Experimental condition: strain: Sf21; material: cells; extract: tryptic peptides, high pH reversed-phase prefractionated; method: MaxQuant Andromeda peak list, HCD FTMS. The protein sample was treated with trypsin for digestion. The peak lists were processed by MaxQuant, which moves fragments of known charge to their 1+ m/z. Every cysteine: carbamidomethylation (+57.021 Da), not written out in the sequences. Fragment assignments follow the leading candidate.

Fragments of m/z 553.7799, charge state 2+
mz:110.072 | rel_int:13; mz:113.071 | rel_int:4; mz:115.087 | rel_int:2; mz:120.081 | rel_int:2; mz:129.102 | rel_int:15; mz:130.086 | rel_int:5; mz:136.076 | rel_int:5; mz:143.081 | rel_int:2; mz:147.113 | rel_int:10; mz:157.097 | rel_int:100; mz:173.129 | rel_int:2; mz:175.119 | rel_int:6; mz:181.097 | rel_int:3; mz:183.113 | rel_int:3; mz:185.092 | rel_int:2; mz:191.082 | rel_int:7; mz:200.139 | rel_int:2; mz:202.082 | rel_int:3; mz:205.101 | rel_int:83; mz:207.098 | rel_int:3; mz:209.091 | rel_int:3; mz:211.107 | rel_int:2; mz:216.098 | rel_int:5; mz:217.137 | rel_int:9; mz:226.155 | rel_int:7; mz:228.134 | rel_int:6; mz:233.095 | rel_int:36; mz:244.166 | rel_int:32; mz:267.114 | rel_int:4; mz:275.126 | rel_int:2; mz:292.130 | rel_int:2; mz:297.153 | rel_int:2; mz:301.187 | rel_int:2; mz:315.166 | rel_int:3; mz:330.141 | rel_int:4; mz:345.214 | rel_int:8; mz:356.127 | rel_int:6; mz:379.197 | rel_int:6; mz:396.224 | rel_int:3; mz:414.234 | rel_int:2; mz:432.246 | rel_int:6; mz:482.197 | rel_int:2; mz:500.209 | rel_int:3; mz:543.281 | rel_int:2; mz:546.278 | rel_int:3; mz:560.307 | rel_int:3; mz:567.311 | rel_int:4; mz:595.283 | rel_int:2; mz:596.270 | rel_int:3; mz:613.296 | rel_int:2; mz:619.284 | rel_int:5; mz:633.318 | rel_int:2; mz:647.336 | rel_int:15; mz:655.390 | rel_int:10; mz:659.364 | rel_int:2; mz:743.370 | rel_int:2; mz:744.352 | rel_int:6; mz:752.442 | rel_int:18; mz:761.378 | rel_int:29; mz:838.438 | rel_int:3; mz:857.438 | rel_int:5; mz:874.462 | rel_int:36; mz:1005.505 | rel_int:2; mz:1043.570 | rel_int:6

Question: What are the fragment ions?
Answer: 147.11 is y1 +K, 244.17 is y2 +P, 345.21 is y3 +T, 432.25 is y4 +S, 560.31 is y5 +Q, 647.34 is y6 +S, 761.38 is y7 +N, 874.46 is y8 +L, 1005.51 is y9 +M, 233.10 is b2 +TM, 129.10 is y1-H2O, 130.09 is y1-NH3, 226.16 is y2-H2O, 414.23 is y4-H2O, 543.28 is y5-NH3, 315.17 is y6-H2O^2, 743.37 is y7-H2O, 744.35 is y7-NH3, 857.44 is y8-NH3, 205.10 is a2, 200.14 is internal-LN-CO, 202.08 is internal-NS, 216.10 is internal-SQ, 228.13 is internal-LN, 330.14 is internal-NSQ

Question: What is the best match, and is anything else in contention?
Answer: TMLNSQSTPK [0.99]

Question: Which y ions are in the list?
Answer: y1, y2, y3, y4, y5, y6, y7, y8 and y9.

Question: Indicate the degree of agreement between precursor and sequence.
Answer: Theoretical m/z = 553.7792, thus error = +1.3 ppm.

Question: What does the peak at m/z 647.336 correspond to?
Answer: You are looking at y6 at m/z 647.336, which corresponds to the last 6 residues (SQSTPK), charge 1+.

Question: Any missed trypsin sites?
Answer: No missed cleavages.